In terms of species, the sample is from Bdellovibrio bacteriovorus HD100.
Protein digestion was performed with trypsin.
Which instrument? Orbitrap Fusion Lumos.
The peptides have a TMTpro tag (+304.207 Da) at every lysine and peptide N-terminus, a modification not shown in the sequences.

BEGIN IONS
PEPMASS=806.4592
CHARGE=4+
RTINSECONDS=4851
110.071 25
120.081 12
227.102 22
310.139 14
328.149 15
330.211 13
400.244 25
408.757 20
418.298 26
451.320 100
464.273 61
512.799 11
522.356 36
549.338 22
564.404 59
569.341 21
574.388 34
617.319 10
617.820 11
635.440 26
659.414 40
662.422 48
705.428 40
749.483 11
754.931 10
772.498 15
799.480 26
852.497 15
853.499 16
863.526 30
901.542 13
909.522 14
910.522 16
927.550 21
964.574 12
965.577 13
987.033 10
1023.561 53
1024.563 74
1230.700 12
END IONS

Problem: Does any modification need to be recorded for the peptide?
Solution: None to report.

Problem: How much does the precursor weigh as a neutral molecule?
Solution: 3221.808 Da, the result of (m/z minus 1.00728) times 4.

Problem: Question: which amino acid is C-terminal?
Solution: It is lysine (K).

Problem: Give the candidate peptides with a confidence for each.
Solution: IMIHQPLLSGGGLSGQVTDIEIHAK [99%]

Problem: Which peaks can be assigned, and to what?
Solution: imm. H 110.071, y3++ 330.211, b4++ 400.244, b1+ 418.298, y1+ 451.320, b5++ 464.273, b6++ 512.799, y2+ 522.356, b2+ 549.338, b7++ 569.341, y3+ 659.414, b3+ 662.422, b12++ 754.931, y4+ 772.498, b4+ 799.480, y5+ 901.542, b5-H2O+ 909.522, y17++ 987.033, y8+ 1230.700
Looks chimeric with: IGVMFGNPETTTGGNALK, charge 3, m/z 805.78; its peaks: y2+ 564.404, b3+ 574.388, y3+ 635.440, b4+ 705.428, y4+ 749.483, b5+ 852.497, y6+ 863.526, y7+ 964.574, b7+ 1023.561